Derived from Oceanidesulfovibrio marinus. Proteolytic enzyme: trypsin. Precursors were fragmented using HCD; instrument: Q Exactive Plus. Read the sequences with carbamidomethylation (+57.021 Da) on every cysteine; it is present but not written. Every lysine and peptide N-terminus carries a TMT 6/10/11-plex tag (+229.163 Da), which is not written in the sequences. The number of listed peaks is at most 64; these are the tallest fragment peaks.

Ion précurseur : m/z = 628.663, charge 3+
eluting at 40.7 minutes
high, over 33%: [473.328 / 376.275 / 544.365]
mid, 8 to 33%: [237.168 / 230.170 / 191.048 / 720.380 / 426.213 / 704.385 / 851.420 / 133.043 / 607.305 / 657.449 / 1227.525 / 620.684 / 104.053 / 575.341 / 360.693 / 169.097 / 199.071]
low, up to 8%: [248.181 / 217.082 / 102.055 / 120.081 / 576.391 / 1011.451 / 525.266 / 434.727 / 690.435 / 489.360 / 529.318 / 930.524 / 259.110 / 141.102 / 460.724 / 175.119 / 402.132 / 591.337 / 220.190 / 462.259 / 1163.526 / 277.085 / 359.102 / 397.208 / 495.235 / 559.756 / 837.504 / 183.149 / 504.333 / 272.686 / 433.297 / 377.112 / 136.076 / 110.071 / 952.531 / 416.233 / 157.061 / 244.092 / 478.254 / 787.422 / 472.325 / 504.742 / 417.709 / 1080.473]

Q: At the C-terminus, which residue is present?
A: Lysine, written K.

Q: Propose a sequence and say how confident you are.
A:
1) TM[Oxidation]LEMCSEIAPK (probable)
2) TMLEM[Oxidation]CSEIAPK (outside chance)
The doubt is over which residue is modified.

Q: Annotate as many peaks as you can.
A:
immonium E: 102.055
immonium M: 104.053
immonium C(cam): 133.043
int(AP-CO): 141.102
int(AP): 169.097
int(SE-H2O): 199.071
int(SE): 217.082
tag ion: 230.170
y2(2+): 237.168
y3(2+): 272.686
int(CSE-H2O): 359.102
y1: 376.275
int(CSE): 377.112
y2: 473.328
b2: 478.254
y3: 544.365
b3: 591.337
y4: 657.449
b4: 720.380
b5-CH4SO: 787.422
b5: 851.420
b6: 1011.451
b7-H2O: 1080.473
b8-CH4SO: 1163.526
b8: 1227.525

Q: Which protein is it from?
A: cytochrome-c3 hydrogenase (DQK91_07030, A0A6P1ZIM3), residues 141 to 152.

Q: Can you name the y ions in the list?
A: y1, y2, y3 and y4.

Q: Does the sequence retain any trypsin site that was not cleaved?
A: It has none.

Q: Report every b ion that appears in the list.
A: b2, b3, b4, b5, b6 and b8.